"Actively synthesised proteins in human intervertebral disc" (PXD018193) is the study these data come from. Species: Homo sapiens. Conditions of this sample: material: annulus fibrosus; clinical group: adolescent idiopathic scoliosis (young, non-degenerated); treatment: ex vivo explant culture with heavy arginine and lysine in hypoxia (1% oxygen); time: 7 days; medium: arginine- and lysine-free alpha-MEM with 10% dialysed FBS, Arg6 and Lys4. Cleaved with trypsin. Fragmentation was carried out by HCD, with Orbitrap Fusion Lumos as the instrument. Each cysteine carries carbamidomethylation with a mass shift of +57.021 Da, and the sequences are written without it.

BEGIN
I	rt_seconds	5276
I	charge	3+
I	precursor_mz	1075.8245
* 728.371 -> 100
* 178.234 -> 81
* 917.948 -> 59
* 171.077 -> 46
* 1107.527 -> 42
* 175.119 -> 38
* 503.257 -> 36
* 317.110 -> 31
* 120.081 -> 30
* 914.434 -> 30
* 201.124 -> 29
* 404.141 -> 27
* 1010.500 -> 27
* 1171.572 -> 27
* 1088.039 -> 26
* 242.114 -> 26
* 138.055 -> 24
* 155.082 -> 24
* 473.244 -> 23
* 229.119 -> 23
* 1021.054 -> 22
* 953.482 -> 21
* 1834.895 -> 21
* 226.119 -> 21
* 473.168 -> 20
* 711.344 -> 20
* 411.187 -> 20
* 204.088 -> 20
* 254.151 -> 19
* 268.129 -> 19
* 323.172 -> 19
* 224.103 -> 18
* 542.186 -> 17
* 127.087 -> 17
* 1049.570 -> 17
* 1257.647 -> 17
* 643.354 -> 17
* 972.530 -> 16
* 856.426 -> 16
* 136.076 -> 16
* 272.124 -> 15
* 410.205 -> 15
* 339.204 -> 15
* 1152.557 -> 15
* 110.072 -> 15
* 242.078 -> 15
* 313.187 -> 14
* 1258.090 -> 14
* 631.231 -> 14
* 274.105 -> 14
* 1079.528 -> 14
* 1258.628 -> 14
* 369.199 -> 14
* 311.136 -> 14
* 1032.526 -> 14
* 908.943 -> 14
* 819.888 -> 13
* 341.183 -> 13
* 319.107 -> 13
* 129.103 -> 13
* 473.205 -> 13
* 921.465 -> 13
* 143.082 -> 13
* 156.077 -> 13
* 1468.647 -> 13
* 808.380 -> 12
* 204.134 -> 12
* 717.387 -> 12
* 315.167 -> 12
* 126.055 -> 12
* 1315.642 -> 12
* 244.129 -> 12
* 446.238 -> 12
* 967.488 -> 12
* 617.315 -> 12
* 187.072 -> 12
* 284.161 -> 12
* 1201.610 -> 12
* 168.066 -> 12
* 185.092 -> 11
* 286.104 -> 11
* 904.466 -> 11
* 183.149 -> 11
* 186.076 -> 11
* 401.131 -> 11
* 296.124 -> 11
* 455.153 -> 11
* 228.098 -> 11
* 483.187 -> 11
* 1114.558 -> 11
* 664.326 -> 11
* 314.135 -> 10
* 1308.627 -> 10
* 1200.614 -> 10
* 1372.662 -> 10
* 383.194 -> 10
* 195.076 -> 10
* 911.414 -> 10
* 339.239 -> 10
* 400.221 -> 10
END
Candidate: not identified
Measured neutral mass: 3224.452 Da